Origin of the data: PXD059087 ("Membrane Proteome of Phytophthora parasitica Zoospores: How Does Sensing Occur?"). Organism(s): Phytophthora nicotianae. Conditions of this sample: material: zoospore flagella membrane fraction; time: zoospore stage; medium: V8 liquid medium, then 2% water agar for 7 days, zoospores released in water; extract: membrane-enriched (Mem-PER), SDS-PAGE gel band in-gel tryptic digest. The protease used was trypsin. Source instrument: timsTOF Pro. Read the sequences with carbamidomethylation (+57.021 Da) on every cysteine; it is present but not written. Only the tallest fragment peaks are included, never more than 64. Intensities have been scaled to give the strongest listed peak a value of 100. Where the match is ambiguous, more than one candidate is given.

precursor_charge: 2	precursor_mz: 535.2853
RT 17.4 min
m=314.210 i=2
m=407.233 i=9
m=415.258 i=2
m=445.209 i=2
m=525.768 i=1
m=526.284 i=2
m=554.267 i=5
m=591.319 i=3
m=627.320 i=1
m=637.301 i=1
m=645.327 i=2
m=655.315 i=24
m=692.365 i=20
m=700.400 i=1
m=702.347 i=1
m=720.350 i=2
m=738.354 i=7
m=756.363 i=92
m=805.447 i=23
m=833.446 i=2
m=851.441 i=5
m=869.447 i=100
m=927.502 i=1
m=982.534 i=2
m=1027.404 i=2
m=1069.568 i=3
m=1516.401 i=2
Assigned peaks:
m/z 407.233: y3
m/z 554.267: y4
m/z 655.315: y5
m/z 756.363: y6
m/z 869.447: y7
m/z 982.534: y8
m/z 314.210: b3
m/z 415.258: b4
m/z 591.319: y5-CH4SO
m/z 637.301: y5-H2O
m/z 692.365: y6-CH4SO
m/z 738.354: y6-H2O
m/z 805.447: y7-CH4SO
m/z 851.441: y7-H2O
m/z 645.327: b6-H2O
m/z 526.284: parent-H2O(2+)
m/z 1069.568: parent
Sequences that fit:
1) SLITTM(+15.99)PYK (confidence 99%)
PTMs: oxidation on M6
Elemental formula: C48H80N10O15S
Theoretical neutral mass: 1068.5525 Da
Precursor error: +3.3 ppm
Intensity explained: 95%
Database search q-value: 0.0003
Observed mass: 1068.556 Da